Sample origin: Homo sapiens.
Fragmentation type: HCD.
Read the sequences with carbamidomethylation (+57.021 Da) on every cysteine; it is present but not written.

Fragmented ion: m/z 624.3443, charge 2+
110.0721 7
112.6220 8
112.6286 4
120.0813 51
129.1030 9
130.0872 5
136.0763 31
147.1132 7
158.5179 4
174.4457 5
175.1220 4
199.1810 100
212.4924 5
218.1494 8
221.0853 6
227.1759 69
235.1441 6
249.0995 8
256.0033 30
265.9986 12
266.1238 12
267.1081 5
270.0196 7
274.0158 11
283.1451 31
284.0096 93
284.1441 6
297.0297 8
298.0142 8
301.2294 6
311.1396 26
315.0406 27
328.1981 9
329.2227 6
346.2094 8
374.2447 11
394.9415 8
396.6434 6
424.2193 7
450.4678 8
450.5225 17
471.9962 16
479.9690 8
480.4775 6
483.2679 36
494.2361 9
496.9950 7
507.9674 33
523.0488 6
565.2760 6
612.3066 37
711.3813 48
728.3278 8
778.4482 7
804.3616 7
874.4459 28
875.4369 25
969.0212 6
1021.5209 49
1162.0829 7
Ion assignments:
  147.1132 y1
  218.1494 y2
  346.2094 y3
  483.2679 y4
  612.3066 y5
  711.3813 y6
  874.4459 y7
  1021.5209 y8
  227.1759 b2
  374.2447 b3
  129.1030 y1-H2O
  130.0872 y1-NH3
  328.1981 y3-H2O
  199.1810 a2
  249.0995 EH-H2O internal
  266.1238 HQ internal
  267.1081 EH internal
  283.1451 FY-CO internal
  311.1396 FY internal
  494.2361 VEHQ internal
  110.0721 H immonium
  120.0813 F immonium
  136.0763 Y immonium
Best hit: ILFYVEHQAK (prob. 0.99)
PTMs: none
Elemental formula: C60H90N14O15
Theoretical neutral mass: 1246.6710 Da
Precursor mass error: +2.4 ppm
Explained intensity: 58%
Bond coverage: 8 of 9
Protein: Ubiquitin carboxyl-terminal hydrolase 3 (USP3, Q9Y6I4)
Protein's organism: Homo sapiens
Residues whose order the peaks leave open: none